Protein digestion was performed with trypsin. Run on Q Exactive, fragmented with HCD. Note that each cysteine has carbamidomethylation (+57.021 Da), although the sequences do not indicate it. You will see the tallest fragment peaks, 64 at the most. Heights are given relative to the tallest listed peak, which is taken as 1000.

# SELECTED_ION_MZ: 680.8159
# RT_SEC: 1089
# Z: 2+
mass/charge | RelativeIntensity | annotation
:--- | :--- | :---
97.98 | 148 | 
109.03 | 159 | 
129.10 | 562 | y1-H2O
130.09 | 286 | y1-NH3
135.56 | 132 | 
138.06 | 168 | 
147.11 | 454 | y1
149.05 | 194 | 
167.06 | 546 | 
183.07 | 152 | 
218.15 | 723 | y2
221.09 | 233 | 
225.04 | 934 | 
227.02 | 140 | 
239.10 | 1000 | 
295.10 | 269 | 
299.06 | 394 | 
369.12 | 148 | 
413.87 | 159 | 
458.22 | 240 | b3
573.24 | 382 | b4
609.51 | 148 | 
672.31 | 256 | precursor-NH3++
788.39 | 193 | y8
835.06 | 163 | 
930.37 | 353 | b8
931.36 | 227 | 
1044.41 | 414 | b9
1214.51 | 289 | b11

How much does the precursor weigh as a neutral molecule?
Multiplying (m/z − 1.00728) by 2 gives a neutral mass of 1359.617 Da.

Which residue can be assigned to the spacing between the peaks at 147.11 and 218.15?
The separation is 71.04, consistent with alanine (A) at residue mass 71.04.

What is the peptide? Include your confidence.
RWDDGANDNVAK, 99%

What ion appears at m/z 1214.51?
The peak at m/z 1214.51 is the ion b11, which here means the first 11 residues (RWDDGANDNVA), charge 1+.

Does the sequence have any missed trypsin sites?
1 (after R1).

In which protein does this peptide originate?
Jacalin-related lectin 8 (JAL8, F4IB94, Arabidopsis thaliana), residues 36 to 47.